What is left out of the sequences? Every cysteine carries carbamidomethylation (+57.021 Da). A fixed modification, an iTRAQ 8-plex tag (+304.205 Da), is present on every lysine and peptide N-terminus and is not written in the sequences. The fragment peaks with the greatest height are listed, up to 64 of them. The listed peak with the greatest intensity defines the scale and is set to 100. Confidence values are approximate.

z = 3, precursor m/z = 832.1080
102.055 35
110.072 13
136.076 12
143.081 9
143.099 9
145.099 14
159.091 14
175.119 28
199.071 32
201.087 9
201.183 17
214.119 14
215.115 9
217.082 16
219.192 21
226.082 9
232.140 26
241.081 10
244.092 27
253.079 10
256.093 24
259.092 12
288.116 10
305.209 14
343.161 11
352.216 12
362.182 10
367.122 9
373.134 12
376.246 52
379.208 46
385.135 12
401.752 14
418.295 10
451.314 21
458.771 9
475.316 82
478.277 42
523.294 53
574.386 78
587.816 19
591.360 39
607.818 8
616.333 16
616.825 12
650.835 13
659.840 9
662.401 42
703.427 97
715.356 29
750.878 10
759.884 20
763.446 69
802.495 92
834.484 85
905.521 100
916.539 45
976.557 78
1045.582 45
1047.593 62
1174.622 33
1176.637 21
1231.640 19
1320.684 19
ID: AVVEVNEEGSEAAAATALVFGR
Confidence in the match: 99%
Alternatives: none
PTMs: only the fixed ones; Elemental formula: C101[13C]7H176N29[15N]O37; Matched intensity: 77%; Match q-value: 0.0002; From protein: Putative serine proteinase inhibitor (C7M84_022165, A0A3R7QNE7); Position in protein: 313-334; Protein's organism: Penaeus vannamei
Fragment annotation: 102.055 = imm. E, 143.081 = int AA, 175.119 = y1, 199.071 = int SE-H2O, 201.087 = int EA, 214.119 = int VN, 215.115 = y2-NH3, 217.082 = int SE, 226.082 = int NE-H2O, 232.140 = y2, 241.081 = int EE-H2O, 244.092 = int NE, 259.092 = int EE, 288.116 = int SEA, 343.161 = int EVN, 362.182 = y3-NH3, 373.134 = int NEE, 376.246 = b1, 379.208 = y3, 475.316 = b2, 478.277 = y4, 574.386 = b3, 591.360 = y5, 662.401 = y6, 703.427 = b4, 763.446 = y7, 802.495 = b5, 834.484 = y8, 905.521 = y9, 916.539 = b6, 976.557 = y10, 1045.582 = b7, 1047.593 = y11, 1174.622 = b8, 1176.637 = y12, 1231.640 = b9, 1320.684 = y14

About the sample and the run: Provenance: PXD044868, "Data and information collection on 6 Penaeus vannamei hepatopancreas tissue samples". Organism: Penaeus vannamei. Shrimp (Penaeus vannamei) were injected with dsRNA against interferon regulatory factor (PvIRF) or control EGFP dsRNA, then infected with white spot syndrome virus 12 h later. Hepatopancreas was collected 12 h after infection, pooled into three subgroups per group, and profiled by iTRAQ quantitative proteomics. The sample: material: hepatopancreas; treatment: white spot syndrome virus infection; time: 12 h post infection. The proteins were cleaved with trypsin. Instrument: Q Exactive HF.